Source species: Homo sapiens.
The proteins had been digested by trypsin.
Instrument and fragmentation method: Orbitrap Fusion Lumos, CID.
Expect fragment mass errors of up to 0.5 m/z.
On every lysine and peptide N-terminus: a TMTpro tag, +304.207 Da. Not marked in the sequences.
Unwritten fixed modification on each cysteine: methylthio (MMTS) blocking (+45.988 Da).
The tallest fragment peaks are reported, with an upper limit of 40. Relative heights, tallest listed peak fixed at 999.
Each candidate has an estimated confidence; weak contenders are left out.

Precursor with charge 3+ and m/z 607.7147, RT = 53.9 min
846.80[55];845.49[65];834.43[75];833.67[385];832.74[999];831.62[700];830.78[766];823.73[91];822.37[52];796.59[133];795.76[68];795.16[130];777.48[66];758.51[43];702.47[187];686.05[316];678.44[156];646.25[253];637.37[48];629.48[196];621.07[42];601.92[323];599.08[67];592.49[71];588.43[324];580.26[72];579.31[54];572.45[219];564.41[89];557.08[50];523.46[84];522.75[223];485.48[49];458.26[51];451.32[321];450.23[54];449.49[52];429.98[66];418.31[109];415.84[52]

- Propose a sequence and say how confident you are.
  IIDKYEK, probability 90%

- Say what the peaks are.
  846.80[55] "?";845.49[65] "?";834.43[75] "?";833.67[385] "?";832.74[999] "?";831.62[700] "?";830.78[766] "?";823.73[91] "?";822.37[52] "?";796.59[133] "?";795.76[68] "?";795.16[130] "?";777.48[66] "?";758.51[43] "?";702.47[187] "y_6^2+";686.05[316] "b_6^2+";678.44[156] "?";646.25[253] "b_3 or y_5^2+";637.37[48] "?";629.48[196] "?";621.07[42] "?";601.92[323] "parent-H2O^3+";599.08[67] "?";592.49[71] "?";588.43[324] "y_4^2+";580.26[72] "y_2";579.31[54] "?";572.45[219] "?";564.41[89] "?";557.08[50] "?";523.46[84] "?";522.75[223] "?";485.48[49] "?";458.26[51] "?";451.32[321] "y_1";450.23[54] "?";449.49[52] "?";429.98[66] "?";418.31[109] "b_1";415.84[52] "?"

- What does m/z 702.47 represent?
  The peak at m/z 702.47 comes from y_6^2+, that is, the last 6 residues (IDKYEK), charge 2+.